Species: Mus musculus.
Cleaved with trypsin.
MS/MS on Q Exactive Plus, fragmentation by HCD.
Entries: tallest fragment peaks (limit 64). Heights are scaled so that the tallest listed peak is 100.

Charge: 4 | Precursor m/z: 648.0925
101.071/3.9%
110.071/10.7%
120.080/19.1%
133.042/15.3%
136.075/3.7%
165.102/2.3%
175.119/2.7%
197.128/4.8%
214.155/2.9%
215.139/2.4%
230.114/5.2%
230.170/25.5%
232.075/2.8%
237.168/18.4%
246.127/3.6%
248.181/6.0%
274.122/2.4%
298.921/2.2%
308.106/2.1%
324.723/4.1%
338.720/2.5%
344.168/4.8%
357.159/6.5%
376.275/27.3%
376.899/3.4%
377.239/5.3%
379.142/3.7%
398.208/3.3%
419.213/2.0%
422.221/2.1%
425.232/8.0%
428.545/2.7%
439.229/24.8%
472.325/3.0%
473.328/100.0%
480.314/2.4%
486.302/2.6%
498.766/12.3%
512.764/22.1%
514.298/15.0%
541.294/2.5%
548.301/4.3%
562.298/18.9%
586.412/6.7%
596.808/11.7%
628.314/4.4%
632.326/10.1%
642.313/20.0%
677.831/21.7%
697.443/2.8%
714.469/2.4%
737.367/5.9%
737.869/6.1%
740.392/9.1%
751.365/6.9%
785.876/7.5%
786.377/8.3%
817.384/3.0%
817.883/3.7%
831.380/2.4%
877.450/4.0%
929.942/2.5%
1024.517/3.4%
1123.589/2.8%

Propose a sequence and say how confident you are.
(tmt)-FHPEHFVC(cam)AFC(cam)LTQLPK(tmt) (very strong)

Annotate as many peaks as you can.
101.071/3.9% immonium Q
110.071/10.7% immonium H
120.080/19.1% immonium F
133.042/15.3% immonium C(cam)
136.075/3.7% ?
165.102/2.3% ?
175.119/2.7% ?
197.128/4.8% internal LT-H2O
214.155/2.9% ?
215.139/2.4% internal LT
230.114/5.2% internal TQ
230.170/25.5% whole tag
232.075/2.8% internal C(cam)A
237.168/18.4% y2 2+
246.127/3.6% internal C(cam)L-CO
248.181/6.0% ?
274.122/2.4% internal C(cam)L
298.921/2.2% ?
308.106/2.1% internal FC(cam)
324.723/4.1% ?
338.720/2.5% ?
344.168/4.8% ?
357.159/6.5% ?
376.275/27.3% y1
376.899/3.4% ?
377.239/5.3% b1
379.142/3.7% internal C(cam)AF
398.208/3.3% ?
419.213/2.0% ?
422.221/2.1% ?
425.232/8.0% ?
428.545/2.7% b8 3+
439.229/24.8% b5 2+
472.325/3.0% ?
473.328/100.0% y2
480.314/2.4% ?
486.302/2.6% a2
498.766/12.3% ?
512.764/22.1% b6 2+
514.298/15.0% b2
541.294/2.5% ?
548.301/4.3% ?
562.298/18.9% b7 2+
586.412/6.7% y3
596.808/11.7% ?
628.314/4.4% ?
632.326/10.1% ?
642.313/20.0% b8 2+
677.831/21.7% b9 2+
697.443/2.8% y4-NH3
714.469/2.4% y4
737.367/5.9% ?
737.869/6.1% ?
740.392/9.1% b4
751.365/6.9% b10 2+
785.876/7.5% ?
786.377/8.3% ?
817.384/3.0% ?
817.883/3.7% ?
831.380/2.4% b11 2+
877.450/4.0% b5
929.942/2.5% ?
1024.517/3.4% b6
1123.589/2.8% b7

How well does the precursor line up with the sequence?
Computed m/z 648.0932, giving -1.1 ppm error.

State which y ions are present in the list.
y1, y2, y3 and y4.

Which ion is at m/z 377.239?
Ion b1 is the peak at m/z 377.239: the first residue (F), charge 1+.